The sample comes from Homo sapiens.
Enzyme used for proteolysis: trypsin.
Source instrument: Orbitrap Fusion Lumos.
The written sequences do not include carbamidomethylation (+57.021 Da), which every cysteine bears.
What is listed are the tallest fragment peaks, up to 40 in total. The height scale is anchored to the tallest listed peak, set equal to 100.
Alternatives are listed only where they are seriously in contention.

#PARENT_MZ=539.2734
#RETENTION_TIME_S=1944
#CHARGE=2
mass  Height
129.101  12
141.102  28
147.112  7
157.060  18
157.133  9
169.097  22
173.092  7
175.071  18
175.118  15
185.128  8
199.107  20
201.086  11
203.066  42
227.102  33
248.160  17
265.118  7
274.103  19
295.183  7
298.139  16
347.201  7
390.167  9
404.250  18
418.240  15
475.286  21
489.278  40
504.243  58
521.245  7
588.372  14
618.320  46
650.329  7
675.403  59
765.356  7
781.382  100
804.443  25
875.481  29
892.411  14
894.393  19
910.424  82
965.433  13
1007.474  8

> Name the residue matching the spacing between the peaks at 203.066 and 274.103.
Delta = 71.037; match: alanine (A) (residue mass 71.037).

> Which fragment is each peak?
147.112 y1 +K
248.160 y2 +T
404.250 y4 +GV
475.286 y5 +A
588.372 y6 +L
675.403 y7 +S
804.443 y8 +E
875.481 y9 +A
203.066 b2 +SD
274.103 b3 +A
129.101 y1-H2O
175.071 a2

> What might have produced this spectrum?
1) SDAESLAGVTK | almost certain